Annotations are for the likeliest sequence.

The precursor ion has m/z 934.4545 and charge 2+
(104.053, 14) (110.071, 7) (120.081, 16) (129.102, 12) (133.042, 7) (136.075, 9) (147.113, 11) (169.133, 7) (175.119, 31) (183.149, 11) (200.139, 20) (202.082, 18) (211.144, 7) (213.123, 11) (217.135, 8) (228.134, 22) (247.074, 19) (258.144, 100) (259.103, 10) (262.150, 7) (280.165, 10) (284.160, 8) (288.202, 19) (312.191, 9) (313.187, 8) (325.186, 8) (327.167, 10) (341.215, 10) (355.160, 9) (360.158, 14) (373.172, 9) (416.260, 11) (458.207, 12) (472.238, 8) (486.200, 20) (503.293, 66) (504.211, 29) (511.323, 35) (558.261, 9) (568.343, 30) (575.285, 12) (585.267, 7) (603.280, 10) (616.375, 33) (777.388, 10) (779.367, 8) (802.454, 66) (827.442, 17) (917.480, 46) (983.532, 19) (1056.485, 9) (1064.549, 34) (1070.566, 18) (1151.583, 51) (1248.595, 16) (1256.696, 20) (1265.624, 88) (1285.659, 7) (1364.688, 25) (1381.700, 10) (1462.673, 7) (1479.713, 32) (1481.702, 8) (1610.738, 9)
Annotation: 175.119: y1, 288.202: y2, 416.260: y3, 503.293: y4, 616.375: y5, 802.454: y6, 917.480: y7, 1064.549: y8, 1151.583: y9, 1265.624: y10, 1364.688: y11, 1479.713: y12, 258.144: b3, 504.211: b5, 603.280: b6, 1248.595: y10-NH3, 486.200: b5-H2O, 585.267: b6-H2O, 575.285: a6, 202.082: NS internal, 247.074: MD internal, 360.158: LMD internal, 104.053: immonium M, 120.081: immonium F
Assignment: SGLMDVNSFDWLSQLR, 0.99
Chemical formula: C82H126N22O26S | Theoretical neutral mass: 1866.8934 Da | Precursor error: +0.5 ppm | Precursor neutral mass: 1866.894 Da | Stretches of unproven order: S1-L3

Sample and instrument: Sample source (organism): Homo sapiens. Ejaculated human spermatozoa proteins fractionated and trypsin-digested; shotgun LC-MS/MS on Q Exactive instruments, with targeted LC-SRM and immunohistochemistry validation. Recorded for this sample: material: ejaculated spermatozoa. The protease here was trypsin. Precursors were fragmented using HCD.